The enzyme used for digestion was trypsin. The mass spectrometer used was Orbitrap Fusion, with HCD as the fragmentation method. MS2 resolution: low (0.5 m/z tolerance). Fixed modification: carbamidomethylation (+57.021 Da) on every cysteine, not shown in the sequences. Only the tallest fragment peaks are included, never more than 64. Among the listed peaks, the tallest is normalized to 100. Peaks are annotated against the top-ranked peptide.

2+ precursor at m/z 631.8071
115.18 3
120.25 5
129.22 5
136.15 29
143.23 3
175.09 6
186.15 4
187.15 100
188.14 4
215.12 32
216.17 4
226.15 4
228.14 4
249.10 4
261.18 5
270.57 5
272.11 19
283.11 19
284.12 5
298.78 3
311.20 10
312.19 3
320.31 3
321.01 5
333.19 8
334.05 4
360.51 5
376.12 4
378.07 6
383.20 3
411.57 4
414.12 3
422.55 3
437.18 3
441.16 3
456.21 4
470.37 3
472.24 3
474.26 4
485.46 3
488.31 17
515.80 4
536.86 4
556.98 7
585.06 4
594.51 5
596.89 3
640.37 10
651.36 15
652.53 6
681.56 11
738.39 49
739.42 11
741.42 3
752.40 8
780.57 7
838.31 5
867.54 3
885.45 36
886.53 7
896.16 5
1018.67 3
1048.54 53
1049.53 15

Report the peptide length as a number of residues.
Number of residues: 10.

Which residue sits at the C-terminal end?
R, that is, arginine.

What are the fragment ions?
* 120.25 = imm(F)
* 136.15 = imm(Y)
* 175.09 = y1+
* 187.15 = a2+
* 215.12 = b2+
* 272.11 = y2+
* 383.20 = y3-H2O+
* 470.37 = y4-H2O+
* 488.31 = y4+
* 651.36 = y5+
* 652.53 = y5+ 13C
* 738.39 = y6+
* 739.42 = y6+ 13C
* 885.45 = y7+
* 886.53 = y7+ 13C
* 1048.54 = y8+
* 1049.53 = y8+ 13C

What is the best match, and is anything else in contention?
- TIYFSYSEPR	99%

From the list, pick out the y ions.
y1, y2, y4, y5, y6, y7 and y8.

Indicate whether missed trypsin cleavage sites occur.
There are none.